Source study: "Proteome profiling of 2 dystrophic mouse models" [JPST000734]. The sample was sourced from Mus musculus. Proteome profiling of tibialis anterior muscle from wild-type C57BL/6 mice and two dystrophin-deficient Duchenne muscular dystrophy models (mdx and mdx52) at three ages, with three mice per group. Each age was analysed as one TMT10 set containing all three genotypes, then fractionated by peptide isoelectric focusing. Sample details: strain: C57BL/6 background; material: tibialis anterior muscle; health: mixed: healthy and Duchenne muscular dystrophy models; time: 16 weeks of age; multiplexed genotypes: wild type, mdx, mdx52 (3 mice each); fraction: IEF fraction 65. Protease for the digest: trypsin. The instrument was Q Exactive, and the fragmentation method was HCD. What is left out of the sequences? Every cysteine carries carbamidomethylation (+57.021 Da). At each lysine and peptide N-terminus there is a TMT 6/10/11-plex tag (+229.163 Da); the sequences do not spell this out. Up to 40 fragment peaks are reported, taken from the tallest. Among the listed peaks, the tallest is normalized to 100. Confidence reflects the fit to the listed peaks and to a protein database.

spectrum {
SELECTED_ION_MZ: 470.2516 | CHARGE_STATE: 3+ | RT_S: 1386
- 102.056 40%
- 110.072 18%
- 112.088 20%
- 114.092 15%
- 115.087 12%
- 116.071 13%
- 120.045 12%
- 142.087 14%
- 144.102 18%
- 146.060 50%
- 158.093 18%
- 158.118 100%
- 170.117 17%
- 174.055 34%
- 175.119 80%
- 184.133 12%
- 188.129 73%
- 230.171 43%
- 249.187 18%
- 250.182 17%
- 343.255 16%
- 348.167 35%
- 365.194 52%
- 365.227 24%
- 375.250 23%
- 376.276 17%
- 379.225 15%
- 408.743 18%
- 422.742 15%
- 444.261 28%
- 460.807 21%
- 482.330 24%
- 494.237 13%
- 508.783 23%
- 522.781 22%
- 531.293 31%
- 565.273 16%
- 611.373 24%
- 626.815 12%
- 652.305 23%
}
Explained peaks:
175.119  y1
365.194  y2
494.237  y3
565.273  y4
652.305  y5
343.255  b1
250.182  b2²⁺
379.225  b4²⁺
422.742  b5²⁺
522.781  b7²⁺
158.093  y1-NH3
348.167  y2-NH3
482.330  b2-NH3
611.373  b3-NH3
102.056  imm(E)
112.088  imm(R-NH3)
230.171  whole tag
Best match: LREESAEW(+3.99)R [strong, 90%]
Modified residues: oxidation to kynurenine on W8 | Monoisotopic mass: 1407.7309 Da | Share of listed intensity explained: 44% | Cleavages seen: 7 of 8 | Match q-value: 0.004 | Taxon: Mus musculus | Neutral mass: 1407.733 Da | Stretches of unproven order: none